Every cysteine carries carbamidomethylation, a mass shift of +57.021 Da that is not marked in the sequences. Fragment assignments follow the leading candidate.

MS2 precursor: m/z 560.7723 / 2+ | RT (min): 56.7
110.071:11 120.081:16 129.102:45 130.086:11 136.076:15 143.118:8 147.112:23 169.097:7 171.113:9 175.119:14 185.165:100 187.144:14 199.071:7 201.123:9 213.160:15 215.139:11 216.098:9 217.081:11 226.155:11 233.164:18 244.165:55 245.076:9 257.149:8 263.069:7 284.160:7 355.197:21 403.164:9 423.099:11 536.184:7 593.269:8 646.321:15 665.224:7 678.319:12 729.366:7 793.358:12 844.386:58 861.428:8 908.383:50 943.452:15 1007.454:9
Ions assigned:
| m/z | ion |
|---|---|
| 147.112 | y1+ +K |
| 244.165 | y2+ +P |
| 646.321 | y5+ +CIE |
| 793.358 | y6+ +M(ox) |
| 908.383 | y7+ +D |
| 1007.454 | y8+ +V |
| 213.160 | b2+ +LV |
| 129.102 | y1-H2O+ |
| 130.086 | y1-NH3+ |
| 226.155 | y2-H2O+ |
| 355.197 | y3-H2O+ |
| 844.386 | y7-CH4SO+ |
| 943.452 | y8-CH4SO+ |
| 185.165 | a2+ |
| 263.069 | internal DM(ox) |
| 403.164 | internal CIE |
| 423.099 | internal DM(ox)C |
| 536.184 | internal DM(ox)CI |
Ranking:
1. LVDM(ox)CIEPK (firm, 99%)
Modified residues: oxidation on M4 | Elemental formula: C47H81N11O16S2 | Monoisotopic mass: 1119.5304 Da | Explained intensity: 68% | Cleavages seen: 6 of 8 | Measured neutral mass: 1119.530 Da | Residues the ladder does not order: C5-E7

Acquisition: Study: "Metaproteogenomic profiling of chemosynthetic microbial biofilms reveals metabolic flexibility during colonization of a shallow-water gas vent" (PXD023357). Sample details: organism: microbial mat metagenome (Epsilon- and Gammaproteobacteria); material: filamentous microbial biofilm; setting: shallow-water marine gas vent, about 3 m depth; extract: total protein, Laemmli buffer and urea, in-gel trypsin digest; method: label-free nanoLC-MS/MS, C18, Q Exactive HF, data-dependent acquisition. Proteins were subjected to digestion with trypsin.